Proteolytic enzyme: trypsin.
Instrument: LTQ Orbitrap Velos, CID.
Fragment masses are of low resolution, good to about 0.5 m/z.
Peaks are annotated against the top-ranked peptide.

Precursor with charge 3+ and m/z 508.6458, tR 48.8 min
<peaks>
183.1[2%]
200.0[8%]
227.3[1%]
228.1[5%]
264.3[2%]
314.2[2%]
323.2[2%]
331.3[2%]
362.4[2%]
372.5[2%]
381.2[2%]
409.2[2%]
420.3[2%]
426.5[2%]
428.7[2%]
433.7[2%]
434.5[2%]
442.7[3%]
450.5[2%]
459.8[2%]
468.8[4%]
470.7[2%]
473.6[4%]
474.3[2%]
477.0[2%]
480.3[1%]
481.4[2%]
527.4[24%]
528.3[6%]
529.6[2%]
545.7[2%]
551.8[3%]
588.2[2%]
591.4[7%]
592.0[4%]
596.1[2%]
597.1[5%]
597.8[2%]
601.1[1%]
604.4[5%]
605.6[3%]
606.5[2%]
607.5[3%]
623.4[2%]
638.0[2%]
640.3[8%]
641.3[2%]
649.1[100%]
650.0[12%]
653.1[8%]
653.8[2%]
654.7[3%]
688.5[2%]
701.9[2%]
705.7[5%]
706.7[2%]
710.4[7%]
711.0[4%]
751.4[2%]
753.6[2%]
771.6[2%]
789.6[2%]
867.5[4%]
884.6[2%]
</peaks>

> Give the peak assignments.
200.0 [a2 or y2-H2O], 228.1 [b2], 527.4 [y5], 528.3 [y5+i], 591.4 [y11²⁺], 640.3 [b6-NH3 or y6], 649.1 [y12²⁺], 753.6 [y7], 867.5 [y8], 884.6 [b8]

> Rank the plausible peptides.
1. NLDSKVNIIPVIAK - 0.99

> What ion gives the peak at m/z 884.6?
The signal at m/z 884.6 is annotated b8: the first 8 residues (NLDSKVNI), charge 1+.

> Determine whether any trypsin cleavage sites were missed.
1, namely after K5.

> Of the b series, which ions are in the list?
b2 and b8.

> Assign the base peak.
Peak at m/z 649.1, assigned y12²⁺: the last 12 residues (DSKVNIIPVIAK), charge 2+.